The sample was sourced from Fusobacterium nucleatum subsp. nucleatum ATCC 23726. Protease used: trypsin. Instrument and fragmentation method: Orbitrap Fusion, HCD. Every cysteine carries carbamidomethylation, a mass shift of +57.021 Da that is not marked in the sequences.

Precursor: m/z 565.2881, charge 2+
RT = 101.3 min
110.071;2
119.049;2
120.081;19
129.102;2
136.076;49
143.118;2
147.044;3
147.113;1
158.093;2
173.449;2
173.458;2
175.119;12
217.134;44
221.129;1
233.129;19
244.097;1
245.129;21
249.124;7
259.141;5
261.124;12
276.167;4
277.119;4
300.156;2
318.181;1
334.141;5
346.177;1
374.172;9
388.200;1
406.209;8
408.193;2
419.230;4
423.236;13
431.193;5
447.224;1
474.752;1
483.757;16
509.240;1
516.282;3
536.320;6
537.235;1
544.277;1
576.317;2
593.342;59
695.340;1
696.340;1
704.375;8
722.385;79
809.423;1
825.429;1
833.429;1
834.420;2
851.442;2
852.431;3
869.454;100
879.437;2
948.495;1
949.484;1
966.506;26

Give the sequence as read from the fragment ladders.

The 2+ precursor ion, m/z 565.2881, has neutral mass 1128.562 Da.

We read the y series from the C-terminus, starting from water plus a proton (19.018):
y1 175.119: +156.101 = R
y2 276.167: +101.048 = T
y3 423.236: +147.069 = F
y4 536.320: +113.084 = L/I
y5 593.342: +57.022 = G
y6 722.385: +129.043 = E
y7 869.454: +147.069 = F
y8 966.506: +97.052 = P
MH+ - last y ion: 163.06 = Y

b ladder from the N-terminus, baseline proton = 1.007:
b2 261.124: +260.117 = possibly L/I + M(+15.99), or P + Y
b3 408.193: +147.069 = F
b4 537.235: +129.042 = E

The peptide comes out as YPFEGIFTR, calculated mass 1128.560 Da. The ladders do not distinguish L from I.

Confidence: secure, 99%
Ion assignments: y1 (175.119) | y2 (276.167) | y3 (423.236) | y4 (536.320) | y5 (593.342) | y6 (722.385) | y7 (869.454) | y8 (966.506) | y8++ (483.757) | b2 (261.124) | b3 (408.193) | b4 (537.235) | y1-NH3 (158.093) | y2-NH3 (259.141) | y3-NH3 (406.209) | y5-NH3 (576.317) | y6-H2O (704.375) | y7-H2O (851.442) | y7-NH3 (852.431) | y8-H2O (948.495) | y8-NH3 (949.484) | y8-H2O++ (474.752) | a2 (233.129) | a4 (509.240) | int. PF-CO (217.134) | int. FT-CO (221.129) | int. PF (245.129) | int. FT (249.124) | int. FE (277.119) | int. EGI (300.156) | int. GIF (318.181) | int. FEG (334.141) | int. PFE (374.172) | int. GIFT (419.230) | int. PFEG (431.193) | int. FEGI (447.224) | int. PFEGI (544.277) | imm F (120.081) | imm Y (136.076)